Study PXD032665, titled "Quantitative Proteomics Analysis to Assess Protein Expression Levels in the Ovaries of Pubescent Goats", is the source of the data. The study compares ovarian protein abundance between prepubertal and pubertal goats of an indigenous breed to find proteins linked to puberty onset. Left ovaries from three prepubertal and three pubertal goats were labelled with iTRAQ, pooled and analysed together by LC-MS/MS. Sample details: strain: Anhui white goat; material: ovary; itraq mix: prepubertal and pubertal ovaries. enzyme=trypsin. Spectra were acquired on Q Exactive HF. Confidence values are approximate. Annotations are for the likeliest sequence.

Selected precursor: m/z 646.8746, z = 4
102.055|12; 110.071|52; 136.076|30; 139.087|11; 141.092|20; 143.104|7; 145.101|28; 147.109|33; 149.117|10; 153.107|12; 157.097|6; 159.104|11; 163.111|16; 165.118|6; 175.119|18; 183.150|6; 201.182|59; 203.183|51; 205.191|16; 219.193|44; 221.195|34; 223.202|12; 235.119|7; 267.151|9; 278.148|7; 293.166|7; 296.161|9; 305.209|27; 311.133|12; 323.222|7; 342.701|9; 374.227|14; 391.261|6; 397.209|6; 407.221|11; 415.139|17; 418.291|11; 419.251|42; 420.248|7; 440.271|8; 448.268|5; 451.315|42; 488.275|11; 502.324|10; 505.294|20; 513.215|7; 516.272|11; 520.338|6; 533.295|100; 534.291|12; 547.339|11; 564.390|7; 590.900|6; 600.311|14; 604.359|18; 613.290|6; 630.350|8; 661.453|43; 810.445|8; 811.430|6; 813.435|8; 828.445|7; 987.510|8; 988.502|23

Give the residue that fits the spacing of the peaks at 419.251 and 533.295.
The distance between the peaks is 114.044, which fits the residue mass of asparagine (N), 114.043.

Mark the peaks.
imm(E)	102.055
imm(Y)	136.076
PPT-H2O internal	278.148
PPT internal	296.161
whole tag	305.209
a1	391.261
b1	419.251
y1	451.315
a2	505.294
b2-NH3	516.272
b2	533.295
y2	564.390
y5^2+	590.900
b3	630.350
y3	661.453
b5-H2O	810.445
b5-NH3	811.430
b5	828.445

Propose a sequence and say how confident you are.
* [iTRAQ8plex]-NNPPTLEGNYSK[iTRAQ8plex]PLK[iTRAQ8plex]	0.99